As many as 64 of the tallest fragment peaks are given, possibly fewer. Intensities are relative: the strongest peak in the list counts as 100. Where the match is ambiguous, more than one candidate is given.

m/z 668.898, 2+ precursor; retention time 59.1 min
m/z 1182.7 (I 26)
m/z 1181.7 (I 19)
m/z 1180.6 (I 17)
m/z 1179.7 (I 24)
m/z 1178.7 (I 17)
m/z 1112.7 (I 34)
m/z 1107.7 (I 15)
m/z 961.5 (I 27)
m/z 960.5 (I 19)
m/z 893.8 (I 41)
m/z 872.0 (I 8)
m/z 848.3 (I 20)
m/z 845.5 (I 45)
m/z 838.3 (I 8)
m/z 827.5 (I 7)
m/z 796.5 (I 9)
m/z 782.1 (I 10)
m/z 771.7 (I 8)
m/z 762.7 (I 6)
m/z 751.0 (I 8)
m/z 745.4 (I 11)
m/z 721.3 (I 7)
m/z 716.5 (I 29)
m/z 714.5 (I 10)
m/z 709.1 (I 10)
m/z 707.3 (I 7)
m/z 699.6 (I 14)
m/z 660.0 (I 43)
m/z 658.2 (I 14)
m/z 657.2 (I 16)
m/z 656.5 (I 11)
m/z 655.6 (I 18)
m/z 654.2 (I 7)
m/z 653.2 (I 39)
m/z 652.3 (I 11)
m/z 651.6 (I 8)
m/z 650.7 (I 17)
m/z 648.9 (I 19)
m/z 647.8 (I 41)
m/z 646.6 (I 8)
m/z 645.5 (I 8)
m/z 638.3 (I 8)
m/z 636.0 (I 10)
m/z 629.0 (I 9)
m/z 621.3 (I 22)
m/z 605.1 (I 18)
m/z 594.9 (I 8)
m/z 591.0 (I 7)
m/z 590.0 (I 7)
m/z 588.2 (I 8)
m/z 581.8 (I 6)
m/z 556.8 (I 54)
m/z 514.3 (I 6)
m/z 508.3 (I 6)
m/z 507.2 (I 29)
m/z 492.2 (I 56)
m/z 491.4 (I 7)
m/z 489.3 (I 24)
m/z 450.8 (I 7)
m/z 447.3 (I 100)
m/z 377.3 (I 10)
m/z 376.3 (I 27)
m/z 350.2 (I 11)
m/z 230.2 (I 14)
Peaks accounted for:
ion	m/z
y1	376.3
y2	489.3
y4	716.5
y5	845.5
y6	960.5
b2	492.2
b3	621.3
b5	848.3
b6	961.5
y5-H2O	827.5
prec-H2O^2	660.0
Best match: (tmt)-FDEGK(ac)LK(tmt)
Posterior probability: 0.95
Formula: C56[13C]8H103N11[15N]2O17
Theoretical neutral mass: 1335.7804 Da
Bond coverage: 5 of 6
From protein: Calponin-3 (CNN3, Q15417)
Location: 152-158
Species: Homo sapiens
Neutral mass: 1335.781 Da
Residues the ladder does not order: G4-K5

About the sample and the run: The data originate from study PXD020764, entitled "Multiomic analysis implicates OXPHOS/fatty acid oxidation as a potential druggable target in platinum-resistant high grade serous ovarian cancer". The biological material was derived from Homo sapiens. Conditions of this sample: material: cells; health: high grade serous ovarian cancer; extract: acetyl-lysine peptide enrichment (acetylome); multiplexed conditions: cell line pairs (platinum-sensitive and resistant), carboplatin 8 h, 24 h or vehicle, plus bridge channel. Cleavage enzyme: trypsin. Mass spectrometer: Orbitrap Fusion. Fragmentation method: CID. Fragments were measured at unit resolution, so match them within 0.5 m/z.